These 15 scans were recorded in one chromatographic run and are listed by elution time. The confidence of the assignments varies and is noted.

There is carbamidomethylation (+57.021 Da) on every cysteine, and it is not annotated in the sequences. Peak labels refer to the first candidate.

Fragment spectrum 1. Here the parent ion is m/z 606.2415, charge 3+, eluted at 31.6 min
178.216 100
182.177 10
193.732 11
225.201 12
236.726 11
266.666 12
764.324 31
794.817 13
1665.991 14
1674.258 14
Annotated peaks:
  764.324 y11++
Match: CEDCGMNVHHK(gg)CR
Confidence: 60%
Also possible: something else (40%)

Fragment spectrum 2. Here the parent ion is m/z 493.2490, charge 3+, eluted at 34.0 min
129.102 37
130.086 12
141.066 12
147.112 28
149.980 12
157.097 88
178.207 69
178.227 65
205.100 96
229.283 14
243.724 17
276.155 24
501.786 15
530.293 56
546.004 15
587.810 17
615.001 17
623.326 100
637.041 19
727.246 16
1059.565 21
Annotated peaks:
  129.102 y1-H2O
  130.086 y1-NH3
  147.112 y1
  205.100 a2
  276.155 y2
  501.786 y7++
  530.293 y8++
  587.810 y9++
  623.326 y10++
  1059.565 y8
Match: TMADGNEKK(gg)LEK
Confidence: 50%
Also possible: TMADGNEK(gg)KLEK (45%)
Positional isomers that this scan does not fully resolve.

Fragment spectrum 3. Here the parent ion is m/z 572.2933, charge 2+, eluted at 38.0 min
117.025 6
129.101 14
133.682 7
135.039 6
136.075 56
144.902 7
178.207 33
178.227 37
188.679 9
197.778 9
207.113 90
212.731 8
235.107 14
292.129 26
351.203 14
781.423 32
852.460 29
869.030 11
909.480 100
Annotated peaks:
  129.101 y1-H2O
  136.075 immonium Y
  207.113 a2
  235.107 b2
  292.129 b3
  351.203 y3
  781.423 y6
  852.460 y7
  909.480 y8
Match: AYGASK(gg)TFGK
Confidence: 90%
Also possible: none close
Explained intensity: 74% | Backbone bonds with an ion: 4 of 9 | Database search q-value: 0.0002

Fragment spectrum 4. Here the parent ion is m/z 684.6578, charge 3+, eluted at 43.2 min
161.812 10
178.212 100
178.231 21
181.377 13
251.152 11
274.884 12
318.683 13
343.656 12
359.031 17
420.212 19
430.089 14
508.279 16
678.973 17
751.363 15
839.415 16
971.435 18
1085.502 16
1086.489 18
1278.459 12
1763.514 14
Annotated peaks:
  251.152 b2
  420.212 b6++
  508.279 y4
  678.973 parent-NH3+++
  751.363 y6
  839.415 b6
  971.435 y8
  1085.502 y9
Match: HLSK(gg)MQQNGYENPTYK
Confidence: 90%
Also possible: none close
Explained intensity: 34% | Backbone bonds with an ion: 6 of 15 | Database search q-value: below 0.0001

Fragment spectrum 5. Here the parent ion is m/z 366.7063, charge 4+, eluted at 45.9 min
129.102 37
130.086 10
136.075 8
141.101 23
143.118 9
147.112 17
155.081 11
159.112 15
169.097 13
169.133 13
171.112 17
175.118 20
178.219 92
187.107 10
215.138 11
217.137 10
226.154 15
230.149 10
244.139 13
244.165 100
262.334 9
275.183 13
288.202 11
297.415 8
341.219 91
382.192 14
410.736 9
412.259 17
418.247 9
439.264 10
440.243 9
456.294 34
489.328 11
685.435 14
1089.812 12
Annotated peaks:
  129.102 y1-H2O
  130.086 y1-NH3
  147.112 y1
  171.112 y3++
  217.137 a2
  226.154 y2-H2O
  244.165 y2
  341.219 y3
  382.192 b3
  412.259 y4
Match: LMHK(gg)LSVEAPPK
Confidence: 90%
Also possible: none close
Explained intensity: 45% | Backbone bonds with an ion: 5 of 11 | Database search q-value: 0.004

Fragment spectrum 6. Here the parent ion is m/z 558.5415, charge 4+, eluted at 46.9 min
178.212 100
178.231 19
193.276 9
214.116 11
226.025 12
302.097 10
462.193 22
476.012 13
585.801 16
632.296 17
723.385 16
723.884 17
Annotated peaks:
  585.801 y9++
  632.296 y5
  723.385 y11++
  723.884 y11++ iso1
Match: TDKQEALFKPQAK(gg)DDINR
Confidence: 45%
Also possible: TDKQEALFK(gg)PQAKDDINR (10%); something else (45%)
Positional isomers that this scan does not fully resolve.

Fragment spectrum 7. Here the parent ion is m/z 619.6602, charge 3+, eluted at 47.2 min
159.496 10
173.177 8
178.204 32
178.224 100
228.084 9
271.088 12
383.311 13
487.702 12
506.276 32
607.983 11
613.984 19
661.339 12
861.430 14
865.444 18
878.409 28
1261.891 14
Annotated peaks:
  506.276 y4
  613.984 parent-NH3+++
  878.409 y7
Match: K(gg)KYGLFKEENPYAR
Confidence: 30%
Also possible: KKYGLFK(gg)EENPYAR (15%); KK(gg)YGLFKEENPYAR (10%); something else (45%)
Positional isomers that this scan does not fully resolve.

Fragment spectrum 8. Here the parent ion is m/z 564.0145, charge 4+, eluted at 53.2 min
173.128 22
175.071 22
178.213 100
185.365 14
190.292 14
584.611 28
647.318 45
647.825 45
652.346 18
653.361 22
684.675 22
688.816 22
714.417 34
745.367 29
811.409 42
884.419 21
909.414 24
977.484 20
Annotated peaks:
  175.071 a2
  647.318 y10++
  647.825 y10++ iso1
  884.419 y14++
  909.414 y7
  977.484 y16++
Match: DSPSVCSNLAAK(gg)HSFYNNK
Confidence: 55%
Also possible: something else (45%)

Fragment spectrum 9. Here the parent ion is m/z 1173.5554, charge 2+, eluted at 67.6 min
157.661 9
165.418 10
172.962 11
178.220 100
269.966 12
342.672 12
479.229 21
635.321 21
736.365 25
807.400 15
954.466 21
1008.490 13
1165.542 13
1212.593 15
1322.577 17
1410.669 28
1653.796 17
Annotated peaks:
  479.229 y4
  635.321 y6
  736.365 y7
  807.400 y8
  954.466 y9
  1008.490 y17++
  1410.669 y13
Match: TTGASFEK(gg)AQQEFATGVMSNK
Confidence: 90%
Also possible: none close
Explained intensity: 40% | Backbone bonds with an ion: 7 of 20 | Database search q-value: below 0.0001

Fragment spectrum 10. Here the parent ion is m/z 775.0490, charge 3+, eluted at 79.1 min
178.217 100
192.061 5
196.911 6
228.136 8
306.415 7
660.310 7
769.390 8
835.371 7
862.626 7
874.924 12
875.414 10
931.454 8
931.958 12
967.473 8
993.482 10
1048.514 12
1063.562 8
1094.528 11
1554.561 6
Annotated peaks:
  228.136 b2
  660.310 y6-NH3
  874.924 y14++
  931.454 y15++
  931.958 y15++ iso1
  1048.514 y17++
Match: LNYAIFDEGHMLK(gg)NMGSIR
Confidence: 60%
Also possible: something else (40%)

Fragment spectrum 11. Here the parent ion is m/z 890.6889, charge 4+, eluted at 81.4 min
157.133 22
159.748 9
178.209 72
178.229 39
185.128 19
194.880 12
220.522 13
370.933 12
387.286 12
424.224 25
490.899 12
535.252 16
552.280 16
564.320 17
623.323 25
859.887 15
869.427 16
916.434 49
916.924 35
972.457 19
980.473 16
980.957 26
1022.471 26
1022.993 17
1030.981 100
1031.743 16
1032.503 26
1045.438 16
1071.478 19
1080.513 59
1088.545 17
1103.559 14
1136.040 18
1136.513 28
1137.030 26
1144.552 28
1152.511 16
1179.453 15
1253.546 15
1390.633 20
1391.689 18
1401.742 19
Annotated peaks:
  157.133 a2
  185.128 b2
  564.320 y4
  859.887 y14++
  916.434 y15++
  980.473 y16++
  1022.471 y17-NH3++
  1030.981 y17++
  1080.513 y18++
  1136.040 y19-NH3++
  1144.552 y19++
  1152.511 y9
  1253.546 y10
  1390.633 y11
Match: ALLCK(gg)STVDGLQVTQLNVDHTTENEDELFR
Confidence: 90%
Also possible: none close
Explained intensity: 42% | Backbone bonds with an ion: 11 of 29 | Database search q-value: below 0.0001

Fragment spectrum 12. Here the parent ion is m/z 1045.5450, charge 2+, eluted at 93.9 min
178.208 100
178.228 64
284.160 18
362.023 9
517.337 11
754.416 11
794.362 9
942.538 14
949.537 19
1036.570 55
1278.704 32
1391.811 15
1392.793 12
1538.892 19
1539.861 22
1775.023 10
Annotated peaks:
  517.337 y5
  949.537 y9
  1036.570 y10
  1278.704 y11
Match: GTYTEFLK(gg)SGIDFGSLLK
Confidence: 90%
Also possible: none close
Explained intensity: 28% | Backbone bonds with an ion: 4 of 17 | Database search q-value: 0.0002

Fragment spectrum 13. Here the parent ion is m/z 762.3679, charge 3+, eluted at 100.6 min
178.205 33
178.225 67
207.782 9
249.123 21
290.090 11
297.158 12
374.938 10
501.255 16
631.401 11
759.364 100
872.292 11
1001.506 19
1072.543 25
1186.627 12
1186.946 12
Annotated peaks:
  249.123 a2
  501.255 y7++
  759.364 y6
  1001.506 y7
  1072.543 y8
Match: EFLDFFWDIAK(gg)PEQETR
Confidence: 60%
Also possible: something else (40%)

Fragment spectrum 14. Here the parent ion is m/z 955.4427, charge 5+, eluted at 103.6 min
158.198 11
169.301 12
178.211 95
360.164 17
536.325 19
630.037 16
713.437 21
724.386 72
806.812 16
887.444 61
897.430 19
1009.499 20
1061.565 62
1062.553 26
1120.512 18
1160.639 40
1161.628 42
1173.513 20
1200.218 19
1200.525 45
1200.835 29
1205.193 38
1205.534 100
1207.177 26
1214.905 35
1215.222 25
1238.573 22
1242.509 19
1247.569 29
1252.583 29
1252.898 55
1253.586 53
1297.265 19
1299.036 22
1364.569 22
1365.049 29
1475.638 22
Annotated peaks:
  536.325 y3
  724.386 y5
  887.444 y6
  1061.565 b10
  1160.639 b11
  1205.193 y28+++
  1205.534 y28+++ iso1
  1252.583 b32+++
Match: KVLDVSNSFAVPFDEDDKDDSVWFLDHDYLENMYGMFK(gg)K
Confidence: 45%
Also possible: KVLDVSNSFAVPFDEDDKDDSVWFLDHDYLENMYGMFKK(gg) (15%); something else (40%)
Positional isomers that this scan does not fully resolve.

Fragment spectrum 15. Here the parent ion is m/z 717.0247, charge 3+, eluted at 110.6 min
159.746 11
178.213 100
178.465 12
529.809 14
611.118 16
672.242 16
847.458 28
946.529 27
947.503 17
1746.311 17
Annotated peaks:
  847.458 y6
  946.529 y7
Match: GTGLDEAMEWLVETLK(gg)SR
Confidence: 60%
Also possible: something else (40%)

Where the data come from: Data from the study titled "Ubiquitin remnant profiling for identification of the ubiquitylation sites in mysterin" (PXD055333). The biological material was derived from Homo sapiens. Recorded for this sample: strain: HEK293T; material: cells; genotype: mysterin wild type overexpression; extract: K-ε-GG ubiquitin remnant peptide enrichment. The enzyme used for digestion was trypsin. Acquired on Orbitrap Fusion Lumos with HCD.